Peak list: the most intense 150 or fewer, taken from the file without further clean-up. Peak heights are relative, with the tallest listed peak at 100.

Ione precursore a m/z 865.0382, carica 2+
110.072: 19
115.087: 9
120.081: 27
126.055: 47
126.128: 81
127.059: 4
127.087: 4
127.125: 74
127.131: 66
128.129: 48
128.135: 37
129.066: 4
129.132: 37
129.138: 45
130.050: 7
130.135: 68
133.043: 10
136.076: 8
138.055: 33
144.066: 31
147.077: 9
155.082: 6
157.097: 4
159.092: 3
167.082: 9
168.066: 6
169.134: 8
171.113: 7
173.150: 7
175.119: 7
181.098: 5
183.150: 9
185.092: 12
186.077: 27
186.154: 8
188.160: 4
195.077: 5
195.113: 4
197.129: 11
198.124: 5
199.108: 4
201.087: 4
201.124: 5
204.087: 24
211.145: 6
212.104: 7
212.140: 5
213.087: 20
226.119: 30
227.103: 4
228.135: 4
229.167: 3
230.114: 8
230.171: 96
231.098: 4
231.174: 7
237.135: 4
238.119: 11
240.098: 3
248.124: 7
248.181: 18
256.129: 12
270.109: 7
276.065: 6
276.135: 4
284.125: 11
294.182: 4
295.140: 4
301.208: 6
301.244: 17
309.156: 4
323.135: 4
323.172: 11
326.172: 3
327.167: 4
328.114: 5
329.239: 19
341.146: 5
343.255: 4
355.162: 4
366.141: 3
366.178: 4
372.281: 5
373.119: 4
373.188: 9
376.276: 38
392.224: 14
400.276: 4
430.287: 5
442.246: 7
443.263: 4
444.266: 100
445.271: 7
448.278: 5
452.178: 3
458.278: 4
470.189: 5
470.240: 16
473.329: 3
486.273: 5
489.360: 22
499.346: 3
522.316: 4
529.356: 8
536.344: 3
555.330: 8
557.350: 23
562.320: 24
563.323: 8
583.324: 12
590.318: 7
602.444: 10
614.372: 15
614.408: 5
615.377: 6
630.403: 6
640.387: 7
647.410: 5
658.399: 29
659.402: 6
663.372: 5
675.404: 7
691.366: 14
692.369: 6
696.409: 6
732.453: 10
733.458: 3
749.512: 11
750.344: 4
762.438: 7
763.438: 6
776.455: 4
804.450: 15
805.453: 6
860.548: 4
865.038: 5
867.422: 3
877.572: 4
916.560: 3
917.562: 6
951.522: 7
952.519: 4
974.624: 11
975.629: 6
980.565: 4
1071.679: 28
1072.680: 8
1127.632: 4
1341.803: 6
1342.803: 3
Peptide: (+229.16)-VN(+0.98)ITPPQFILK(+229.16), 0.99
Modifications: a TMT 6/10/11-plex tag on the N-terminus, deamidation on N2 and a TMT 6/10/11-plex tag on K11
Elemental formula: C77[13C]8H139N15[15N]2O20
Monoisotopic mass: 1728.0591 Da
Matched intensity: 54%
Cleavages seen: 10 of 10
Source protein: Disintegrin and metalloproteinase domain-containing protein 22 (Adam22, Q9R1V6)
Location: 205-215
Order taken from the database: none
Interpreted peaks:
mz,ion
444.266,b2
230.171,cleaved tag
126.128,reporter ion
127.125,reporter ion
130.135,reporter ion
127.131,reporter ion
128.129,reporter ion
129.138,reporter ion
376.276,y1
129.132,reporter ion
128.135,reporter ion
658.399,b4
1071.679,y7
120.081,imm(F)
557.350,b3
489.360,y2
329.239,b1
301.244,a1
470.240,internal PPQF
583.324,internal PPQFI
749.512,y4
323.172,internal PPQ
974.624,y6
602.444,y3
373.188,internal PQF
529.356,a3
1072.680,y7 isotope
445.271,b2 isotope
231.174,cleaved tag isotope
640.387,b4-H2O
975.629,y6 isotope
659.402,b4 isotope
696.409,internal PPQFIL
630.403,a4
865.038,parent++
486.273,internal PQFI
860.548,y5-NH3
980.565,b7
1127.632,b8
877.572,y5
536.344,y7++

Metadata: Sampled organism(s): Mus musculus. The sample: strain: C57BL/6J; material: pancreatic islets.